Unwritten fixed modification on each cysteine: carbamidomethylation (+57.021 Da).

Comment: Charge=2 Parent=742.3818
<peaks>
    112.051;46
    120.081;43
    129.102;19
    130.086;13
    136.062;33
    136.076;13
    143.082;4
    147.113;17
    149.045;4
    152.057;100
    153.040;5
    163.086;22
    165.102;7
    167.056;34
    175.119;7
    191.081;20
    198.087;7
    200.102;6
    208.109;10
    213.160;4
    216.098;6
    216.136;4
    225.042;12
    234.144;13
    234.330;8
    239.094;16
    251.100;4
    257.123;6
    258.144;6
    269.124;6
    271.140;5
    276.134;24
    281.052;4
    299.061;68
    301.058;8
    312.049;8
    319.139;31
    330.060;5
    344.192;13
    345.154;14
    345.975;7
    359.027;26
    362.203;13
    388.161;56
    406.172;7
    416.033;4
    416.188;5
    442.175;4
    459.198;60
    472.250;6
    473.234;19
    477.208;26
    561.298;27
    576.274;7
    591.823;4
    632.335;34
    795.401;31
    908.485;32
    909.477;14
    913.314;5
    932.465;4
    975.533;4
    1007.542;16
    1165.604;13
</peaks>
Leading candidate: [Carbamyl]-FQSAVLYAAQQSK
P(correct): 99%
Modifications: carbamylation on the N-terminus
Source protein: Beta-mannosidase (MANBA, O00462)
Residues: 144-156
Taxon: Homo sapiens
Order taken from the database: A9-Q10
Marked peaks:
<peaks>
    112.051;46 "none"
    120.081;43 "imm. F"
    129.102;19 "y1-H2O"
    130.086;13 "y1-NH3"
    136.062;33 "none"
    136.076;13 "imm. Y"
    143.082;4 "AA internal"
    147.113;17 "y1"
    149.045;4 "none"
    152.057;100 "none"
    153.040;5 "none"
    163.086;22 "a1"
    165.102;7 "none"
    167.056;34 "none"
    175.119;7 "none"
    191.081;20 "b1"
    198.087;7 "QS-H2O internal"
    200.102;6 "AQ internal"
    208.109;10 "none"
    213.160;4 "VL internal"
    216.098;6 "QS internal"
    216.136;4 "y2-H2O"
    225.042;12 "none"
    234.144;13 "y2"
    234.330;8 "none"
    239.094;16 "none"
    251.100;4 "none"
    257.123;6 "QQ internal"
    258.144;6 "SAV internal"
    269.124;6 "none"
    271.140;5 "AAQ internal"
    276.134;24 "none"
    281.052;4 "none"
    299.061;68 "none"
    301.058;8 "none"
    312.049;8 "none"
    319.139;31 "b2"
    330.060;5 "none"
    344.192;13 "y3-H2O"
    345.154;14 "none"
    345.975;7 "none"
    359.027;26 "none"
    362.203;13 "y3"
    388.161;56 "b3-H2O"
    406.172;7 "b3"
    416.033;4 "none"
    416.188;5 "none"
    442.175;4 "none"
    459.198;60 "b4-H2O"
    472.250;6 "y4-H2O"
    473.234;19 "y4-NH3"
    477.208;26 "b4"
    561.298;27 "y5"
    576.274;7 "b5"
    591.823;4 "none"
    632.335;34 "y6"
    795.401;31 "y7"
    908.485;32 "y8"
    909.477;14 "none"
    913.314;5 "none"
    932.465;4 "none"
    975.533;4 "none"
    1007.542;16 "y9"
    1165.604;13 "none"
</peaks>

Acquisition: The sample material stems from Homo sapiens. Experimental condition: material: lung tissue; clinical group: lung squamous cell carcinoma tumor; method: label-free LC-MS/MS, Q Exactive, basic reversed-phase fractionation; fraction: bRPLC fraction 05. Protein digestion was performed with trypsin. Fragmentation = HCD.